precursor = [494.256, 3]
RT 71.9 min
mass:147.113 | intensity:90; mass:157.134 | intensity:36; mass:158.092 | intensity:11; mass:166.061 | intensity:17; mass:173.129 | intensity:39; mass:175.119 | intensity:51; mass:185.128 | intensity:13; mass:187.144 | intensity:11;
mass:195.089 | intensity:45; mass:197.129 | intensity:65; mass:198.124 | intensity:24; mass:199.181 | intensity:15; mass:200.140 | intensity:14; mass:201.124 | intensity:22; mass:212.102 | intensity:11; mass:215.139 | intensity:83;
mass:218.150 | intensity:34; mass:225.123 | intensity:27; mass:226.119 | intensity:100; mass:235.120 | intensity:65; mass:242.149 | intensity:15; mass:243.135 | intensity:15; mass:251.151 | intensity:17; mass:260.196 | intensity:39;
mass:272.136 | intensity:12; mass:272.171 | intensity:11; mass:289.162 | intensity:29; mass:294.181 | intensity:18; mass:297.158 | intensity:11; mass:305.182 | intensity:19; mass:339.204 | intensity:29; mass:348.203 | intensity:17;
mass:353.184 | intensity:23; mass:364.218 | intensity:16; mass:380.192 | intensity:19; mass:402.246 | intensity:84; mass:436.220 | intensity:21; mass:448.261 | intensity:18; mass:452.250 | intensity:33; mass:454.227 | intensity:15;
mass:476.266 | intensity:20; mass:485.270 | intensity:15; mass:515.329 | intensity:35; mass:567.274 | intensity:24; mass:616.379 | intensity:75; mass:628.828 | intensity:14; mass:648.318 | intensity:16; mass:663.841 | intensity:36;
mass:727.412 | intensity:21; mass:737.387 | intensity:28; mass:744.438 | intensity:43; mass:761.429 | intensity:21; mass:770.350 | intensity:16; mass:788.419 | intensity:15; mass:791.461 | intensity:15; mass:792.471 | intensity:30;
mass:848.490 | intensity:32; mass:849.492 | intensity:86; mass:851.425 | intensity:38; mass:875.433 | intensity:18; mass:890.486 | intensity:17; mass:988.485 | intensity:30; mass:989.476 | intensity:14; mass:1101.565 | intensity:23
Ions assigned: y1 147.11, y2-H2O 200.14, y2-NH3 201.12, y2 218.15, y3 305.18, int PQL 339.20, b3 380.19, y4 452.25, y5 567.27, y12++ 663.84, y7 737.39, y8 851.43, y9 988.49, y10 1101.57
Candidate: [+57.0215]-PPQLHNGLDFSAK - fairly confident, 90%
Formula: C66H101N19O20; Explained intensity: 23%; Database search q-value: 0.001; From protein: Phosphoenolpyruvate carboxykinase, cytosolic [GTP] (Pck1, P07379); Measured neutral mass: 1479.746 Da; Residues the ladder does not order: P2-Q3, G7-L8

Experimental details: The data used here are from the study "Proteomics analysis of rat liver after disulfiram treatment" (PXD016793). This one is from Rattus norvegicus. Sample details: strain: Sprague-Dawley; material: liver; treatment: none (standard diet alone); dose: 0 mg/kg body weight; medium: standard diet; time: 12 weeks. Proteolysis was carried out with trypsin. How were the spectra acquired? On Q Exactive, using HCD.